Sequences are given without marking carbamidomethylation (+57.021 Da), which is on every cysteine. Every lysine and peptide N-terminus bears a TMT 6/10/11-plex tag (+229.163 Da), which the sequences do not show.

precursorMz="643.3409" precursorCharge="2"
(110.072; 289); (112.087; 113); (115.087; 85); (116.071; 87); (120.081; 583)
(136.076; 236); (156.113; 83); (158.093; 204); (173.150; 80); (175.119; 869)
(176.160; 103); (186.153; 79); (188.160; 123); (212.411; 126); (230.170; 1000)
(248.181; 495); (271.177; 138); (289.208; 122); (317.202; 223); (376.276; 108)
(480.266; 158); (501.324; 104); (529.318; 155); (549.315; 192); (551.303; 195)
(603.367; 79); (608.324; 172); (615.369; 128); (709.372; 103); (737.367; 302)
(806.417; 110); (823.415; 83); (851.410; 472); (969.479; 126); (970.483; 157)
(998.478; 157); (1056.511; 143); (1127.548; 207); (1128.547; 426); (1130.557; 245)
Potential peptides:
  SYAGENFLR: firm
Chemical formula: C55[13C]4H89N14[15N]O17; Share of listed intensity explained: 65%; Bond coverage: 8 of 8; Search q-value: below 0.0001; Protein: Fructose-1,6-bisphosphate aldolase (cbbA, Q8VW88); Protein positions: 55-63; Taxon: Synechococcus elongatus; Measured neutral mass: 1284.667 Da
Peak assignments: 112.09 immonium R-NH3; 120.08 immonium F; 136.08 immonium Y; 158.09 y1-NH3; 175.12 y1; 230.17 cleaved tag; 271.18 y2-NH3; 289.21 a1; 317.20 b1; 480.27 b2; 549.32 y4; 551.30 b3; 608.32 b4; 709.37 a5; 737.37 b5; 806.42 y7; 823.42 a6; 851.41 b6; 969.48 y8; 970.48 a7; 998.48 b7

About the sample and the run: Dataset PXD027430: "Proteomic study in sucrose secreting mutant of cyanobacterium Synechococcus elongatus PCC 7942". The sample was sourced from Synechococcus elongatus PCC 7942 = FACHB-805. Sample conditions: strain: PCC 7942. Digestion was done with trypsin. The measurements were made on Q Exactive HF.